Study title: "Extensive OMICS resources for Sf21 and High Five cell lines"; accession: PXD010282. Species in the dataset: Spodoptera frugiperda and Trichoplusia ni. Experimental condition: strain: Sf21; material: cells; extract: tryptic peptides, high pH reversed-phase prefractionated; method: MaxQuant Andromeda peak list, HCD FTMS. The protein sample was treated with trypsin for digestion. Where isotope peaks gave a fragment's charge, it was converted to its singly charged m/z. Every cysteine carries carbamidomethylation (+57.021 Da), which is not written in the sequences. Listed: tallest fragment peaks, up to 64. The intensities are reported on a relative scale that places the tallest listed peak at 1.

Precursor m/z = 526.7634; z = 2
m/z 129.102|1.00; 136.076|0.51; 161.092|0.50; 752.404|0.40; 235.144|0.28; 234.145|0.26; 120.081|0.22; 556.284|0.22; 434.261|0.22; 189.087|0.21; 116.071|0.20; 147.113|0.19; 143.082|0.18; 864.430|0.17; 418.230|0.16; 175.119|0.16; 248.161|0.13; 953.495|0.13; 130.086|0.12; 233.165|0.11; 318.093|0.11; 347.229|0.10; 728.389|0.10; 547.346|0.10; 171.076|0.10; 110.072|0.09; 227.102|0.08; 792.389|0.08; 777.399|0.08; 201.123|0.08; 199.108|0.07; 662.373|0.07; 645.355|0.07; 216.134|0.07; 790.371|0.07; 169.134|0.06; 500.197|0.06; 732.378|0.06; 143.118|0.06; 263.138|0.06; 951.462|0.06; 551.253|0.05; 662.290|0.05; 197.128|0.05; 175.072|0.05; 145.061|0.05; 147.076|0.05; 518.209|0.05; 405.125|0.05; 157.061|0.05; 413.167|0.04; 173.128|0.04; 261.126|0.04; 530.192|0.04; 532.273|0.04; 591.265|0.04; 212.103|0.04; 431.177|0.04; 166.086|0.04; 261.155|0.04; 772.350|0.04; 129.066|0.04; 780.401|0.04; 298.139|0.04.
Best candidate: TSSDDISLSK 0.90
Error: +8.5 ppm
Cleavages seen: 9 of 9
Order taken from the database: none
Fragment annotation: y1-H2O 129.102 | a2 161.092 | y2 234.145 | y4 434.261 | b2 189.087 | y1 147.113 | y8 864.430 | y1-NH3 130.086 | SDD internal 318.093 | y3 347.229 | y5 547.346 | b2-H2O 171.076 | y7 777.399 | y6 662.373 | y2-H2O 216.134 | y9 951.462 | SSDD internal 405.125 | SDDI internal 431.177